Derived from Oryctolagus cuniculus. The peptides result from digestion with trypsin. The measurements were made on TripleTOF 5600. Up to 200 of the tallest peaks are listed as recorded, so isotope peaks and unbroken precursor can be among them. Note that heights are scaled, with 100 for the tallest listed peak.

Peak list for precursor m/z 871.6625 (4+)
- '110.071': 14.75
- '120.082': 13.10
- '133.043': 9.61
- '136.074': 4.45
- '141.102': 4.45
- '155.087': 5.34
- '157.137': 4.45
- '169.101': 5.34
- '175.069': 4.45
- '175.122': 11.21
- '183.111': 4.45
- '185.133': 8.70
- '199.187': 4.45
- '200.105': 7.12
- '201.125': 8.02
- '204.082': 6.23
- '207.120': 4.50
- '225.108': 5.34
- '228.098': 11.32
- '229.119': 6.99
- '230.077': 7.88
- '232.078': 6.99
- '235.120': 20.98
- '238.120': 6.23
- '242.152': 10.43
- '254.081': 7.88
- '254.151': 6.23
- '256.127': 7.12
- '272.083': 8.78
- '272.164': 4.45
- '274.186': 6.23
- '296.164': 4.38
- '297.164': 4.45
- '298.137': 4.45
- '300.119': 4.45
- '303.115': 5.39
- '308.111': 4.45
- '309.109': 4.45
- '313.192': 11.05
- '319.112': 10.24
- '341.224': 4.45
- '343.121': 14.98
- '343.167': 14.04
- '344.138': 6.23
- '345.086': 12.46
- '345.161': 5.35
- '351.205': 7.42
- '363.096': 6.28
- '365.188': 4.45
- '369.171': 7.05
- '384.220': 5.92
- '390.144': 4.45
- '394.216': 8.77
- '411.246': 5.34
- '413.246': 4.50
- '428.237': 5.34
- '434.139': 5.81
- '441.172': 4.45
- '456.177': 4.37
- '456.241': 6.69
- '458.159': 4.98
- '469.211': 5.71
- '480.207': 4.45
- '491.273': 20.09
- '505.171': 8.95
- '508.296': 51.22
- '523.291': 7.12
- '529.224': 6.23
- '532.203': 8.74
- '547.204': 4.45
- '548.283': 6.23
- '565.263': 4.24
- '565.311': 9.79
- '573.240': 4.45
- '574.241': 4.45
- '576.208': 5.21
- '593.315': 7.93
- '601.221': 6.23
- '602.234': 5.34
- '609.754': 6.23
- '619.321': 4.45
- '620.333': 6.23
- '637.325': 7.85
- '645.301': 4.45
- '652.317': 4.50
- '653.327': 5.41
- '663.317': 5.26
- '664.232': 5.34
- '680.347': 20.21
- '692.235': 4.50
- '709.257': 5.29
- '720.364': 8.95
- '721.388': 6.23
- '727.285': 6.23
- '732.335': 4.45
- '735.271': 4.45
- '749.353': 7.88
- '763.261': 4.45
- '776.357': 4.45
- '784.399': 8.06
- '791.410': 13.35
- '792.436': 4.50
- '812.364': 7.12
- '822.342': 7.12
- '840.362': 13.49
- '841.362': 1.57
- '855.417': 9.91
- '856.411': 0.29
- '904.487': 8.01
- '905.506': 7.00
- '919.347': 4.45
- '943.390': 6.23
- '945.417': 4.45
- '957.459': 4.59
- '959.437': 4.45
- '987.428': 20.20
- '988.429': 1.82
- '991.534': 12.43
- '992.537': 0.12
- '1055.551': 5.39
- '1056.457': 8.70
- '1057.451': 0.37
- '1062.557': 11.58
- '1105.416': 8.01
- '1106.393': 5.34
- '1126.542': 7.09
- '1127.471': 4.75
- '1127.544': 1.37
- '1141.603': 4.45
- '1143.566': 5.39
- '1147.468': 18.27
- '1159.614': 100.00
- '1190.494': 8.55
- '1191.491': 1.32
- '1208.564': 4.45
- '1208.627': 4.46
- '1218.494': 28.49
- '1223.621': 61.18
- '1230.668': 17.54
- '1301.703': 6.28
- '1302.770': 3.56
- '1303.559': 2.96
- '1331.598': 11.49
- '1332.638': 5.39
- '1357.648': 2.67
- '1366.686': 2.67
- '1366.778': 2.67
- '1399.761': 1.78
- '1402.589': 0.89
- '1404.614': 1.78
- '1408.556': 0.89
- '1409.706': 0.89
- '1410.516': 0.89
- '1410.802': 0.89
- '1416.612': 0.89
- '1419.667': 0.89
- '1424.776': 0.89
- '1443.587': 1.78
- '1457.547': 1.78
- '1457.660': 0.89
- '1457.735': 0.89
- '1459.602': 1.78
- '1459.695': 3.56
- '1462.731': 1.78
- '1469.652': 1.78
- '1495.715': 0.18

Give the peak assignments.
175.122 y1 +R, 274.186 y2 +V, 411.246 y3 +H, 508.296 y4 +P, 855.417 y7 +AM[Oxidation]E, 1055.551 y9 +SL, 1223.621 y11 +PA, 229.119 b2 +LD, 343.167 b3 +N, 456.241 b4 +L, 593.315 b5 +H, 680.347 b6 +S, 840.362 b7 +C[Carbamidomethyl], 987.428 b8 +F, 1147.468 b9 +C[Carbamidomethyl], 574.241 b9²⁺, 1218.494 b10 +A, 609.754 b10²⁺, 1331.598 b11 +L, 394.216 y3-NH3, 491.273 y4-NH3, 619.321 y5-H2O, 991.534 y9-CH4SO, 1230.668 y12-CH4SO, 1301.703 y13-CH4SO, 663.317 b6-NH3, 822.342 b7-H2O, 201.125 a2, 565.311 a5, 959.437 a8, 303.115 int C[Carbamidomethyl]AA, 345.086 int DSC[Carbamidomethyl]-H2O, 345.161 int C[Carbamidomethyl]AL, 363.096 int DSC[Carbamidomethyl], 390.144 int SC[Carbamidomethyl]AA, 110.071 imm(H), 120.082 imm(F), 133.043 imm(C(cam)), 841.362 b7 13C, 988.429 b8 13C, 992.537 y9-CH4SO 13C

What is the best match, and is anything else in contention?
* LDNLHSC[Carbamidomethyl]FC[Carbamidomethyl]ALQALIDSC[Carbamidomethyl]AAPASLAM[Oxidation]EPHVR, probability 0.99

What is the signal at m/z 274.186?
That's y2 at m/z 274.186, in other words the last 2 residues (VR), charge 1+.

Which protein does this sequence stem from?
Aspartyl aminopeptidase (DNPEP, G1T3E6), residues 266 to 296.

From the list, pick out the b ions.
b2, b3, b4, b5, b6, b7, b8, b9, b10 and b11.

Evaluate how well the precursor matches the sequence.
The error is +0.2 ppm relative to the theoretical m/z of 871.6624.